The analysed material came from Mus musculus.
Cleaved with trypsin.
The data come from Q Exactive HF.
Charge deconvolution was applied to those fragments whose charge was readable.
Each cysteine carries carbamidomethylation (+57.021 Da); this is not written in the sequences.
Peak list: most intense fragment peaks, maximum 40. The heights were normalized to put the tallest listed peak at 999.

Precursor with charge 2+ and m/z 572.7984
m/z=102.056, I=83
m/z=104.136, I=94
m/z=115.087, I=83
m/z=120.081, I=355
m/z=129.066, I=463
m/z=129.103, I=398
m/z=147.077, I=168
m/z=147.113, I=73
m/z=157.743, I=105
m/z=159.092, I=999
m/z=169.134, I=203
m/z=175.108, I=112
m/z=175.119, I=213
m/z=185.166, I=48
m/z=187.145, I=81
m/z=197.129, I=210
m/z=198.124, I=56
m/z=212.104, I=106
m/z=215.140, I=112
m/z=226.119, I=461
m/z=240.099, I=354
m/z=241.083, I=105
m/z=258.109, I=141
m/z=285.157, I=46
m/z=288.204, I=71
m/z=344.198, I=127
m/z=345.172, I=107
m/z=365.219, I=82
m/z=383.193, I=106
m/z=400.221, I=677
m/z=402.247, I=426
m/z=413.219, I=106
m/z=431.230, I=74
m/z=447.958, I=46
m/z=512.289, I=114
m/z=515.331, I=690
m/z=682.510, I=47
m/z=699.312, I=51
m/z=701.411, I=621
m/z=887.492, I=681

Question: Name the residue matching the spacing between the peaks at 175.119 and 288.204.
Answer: For a gap of 113.085, the match is leucine or isoleucine (L/I), with residue mass 113.084.

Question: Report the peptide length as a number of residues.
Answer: The peptide is 8 residues long.

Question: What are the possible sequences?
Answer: EQWWLNLR 0.99

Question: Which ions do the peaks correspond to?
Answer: 159.092 imm(W); 515.331 y4; 887.492 y6; 701.411 y5; 402.247 y3; 240.099 b2-H2O; 175.119 y1; 258.109 b2; 241.083 b2-NH3; 102.056 a1; 288.204 y2

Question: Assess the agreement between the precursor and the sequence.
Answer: The calculated value is m/z 572.7985, and the resulting error is -0.2 ppm.

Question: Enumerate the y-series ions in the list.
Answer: y1, y2, y3, y4, y5 and y6.

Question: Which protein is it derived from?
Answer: ATP-dependent 6-phosphofructokinase, liver type (Pfkl, P12382), residues 738 to 745.

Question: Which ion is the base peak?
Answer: m/z 159.092 is assigned as imm(W), that is, the immonium ion of tryptophan.